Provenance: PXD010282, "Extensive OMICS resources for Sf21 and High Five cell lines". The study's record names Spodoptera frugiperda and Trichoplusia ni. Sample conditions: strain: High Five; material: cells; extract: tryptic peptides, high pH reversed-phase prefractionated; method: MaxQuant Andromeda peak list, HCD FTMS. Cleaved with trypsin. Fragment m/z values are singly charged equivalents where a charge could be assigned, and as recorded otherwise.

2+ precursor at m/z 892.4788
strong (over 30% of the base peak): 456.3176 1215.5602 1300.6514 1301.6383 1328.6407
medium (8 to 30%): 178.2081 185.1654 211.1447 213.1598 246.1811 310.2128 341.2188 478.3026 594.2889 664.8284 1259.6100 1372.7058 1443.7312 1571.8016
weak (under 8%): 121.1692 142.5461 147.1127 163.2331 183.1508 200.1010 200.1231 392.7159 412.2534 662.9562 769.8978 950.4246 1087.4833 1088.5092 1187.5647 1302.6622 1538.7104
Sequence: LVQALC(+57.02)NEHQIPLVK and a sodium ion in place of a proton (+21.982 Da), position not fixed by the fragments
Reliability: probable
Neutral mass: 1782.943 Da
Fragment ions: 1215.56 is b10, 1300.65 is a11, 1328.64 is b11, 456.32 is y4, 1372.71 is y11, 664.83 is b11^2+, 1259.61 is y10, 1571.80 is y13, 211.14 is int IP, 246.18 is y2, 1443.73 is y12, 185.17 is a2, 310.21 is int PLV, 341.22 is b3, 213.16 is b2, 1087.48 is b9, 412.25 is b4, 769.90 is b13^2+, 1187.56 is a10, 950.42 is b8, 183.15 is int IP-CO, 200.10 is int QA, 147.11 is y1